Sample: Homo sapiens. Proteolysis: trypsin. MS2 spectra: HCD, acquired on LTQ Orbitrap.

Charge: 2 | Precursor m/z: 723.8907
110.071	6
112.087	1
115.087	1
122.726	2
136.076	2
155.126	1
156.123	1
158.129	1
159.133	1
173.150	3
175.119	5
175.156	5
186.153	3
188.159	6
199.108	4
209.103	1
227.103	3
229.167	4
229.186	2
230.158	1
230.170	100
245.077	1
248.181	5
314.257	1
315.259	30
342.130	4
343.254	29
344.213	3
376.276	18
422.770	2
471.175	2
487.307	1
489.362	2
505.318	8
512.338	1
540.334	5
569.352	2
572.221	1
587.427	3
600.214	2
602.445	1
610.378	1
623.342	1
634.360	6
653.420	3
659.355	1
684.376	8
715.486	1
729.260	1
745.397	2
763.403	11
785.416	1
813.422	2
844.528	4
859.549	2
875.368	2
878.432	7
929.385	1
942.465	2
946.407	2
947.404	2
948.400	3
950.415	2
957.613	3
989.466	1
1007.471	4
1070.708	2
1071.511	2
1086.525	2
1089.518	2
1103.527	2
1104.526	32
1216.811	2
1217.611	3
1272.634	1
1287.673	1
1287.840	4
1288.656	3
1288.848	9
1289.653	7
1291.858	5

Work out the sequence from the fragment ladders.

The 2+ precursor ion, m/z 723.8907, has neutral mass 1445.767 Da.

With water plus a proton (19.018) as the starting point, the y ladder from the C-terminus reads:
y1 376.276: +357.258 = K(+229.16)
y2 505.318: +129.042 = E
y3 634.360: +129.042 = E
y4 763.403: +129.043 = E
y5 878.432: +115.029 = D
y6 1007.471: +129.039 = E
y7 1104.526: +97.055 = P
End of the y ladder to MH+: 342.25 = L/I with the terminal +229.16

b fragments, read from the N-terminus, starting with one proton (1.007):
b1 343.254: +342.247 = L/I with the terminal +229.16
b3 569.352: +226.098 = possibly E + P
b4 684.376: +115.024 = D
b5 813.422: +129.046 = E
b6 942.465: +129.043 = E
b7 1071.511: +129.046 = E
The whole peptide (MH+ - H2O) lies 357.25 above the last b ion, matching K(+229.16)

The peptide that matches is [TMT6plex]-LPEDEEEK[TMT6plex], with a calculated mass of 1445.766 Da. Caveat: nothing in these steps tells L from I.

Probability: 99%
Peak annotations:
376.276 y1+
505.318 y2+
634.360 y3+
763.403 y4+
878.432 y5+
1007.471 y6+
1104.526 y7+
343.254 b1+
569.352 b3+
684.376 b4+
813.422 b5+
942.465 b6+
1071.511 b7+
487.307 y2-H2O+
745.397 y4-H2O+
989.466 y6-H2O+
1086.525 y7-H2O+
315.259 a1+
342.130 int. PED
471.175 int. PEDE
600.214 int. PEDEE
729.260 int. PEDEEE
230.170 whole tag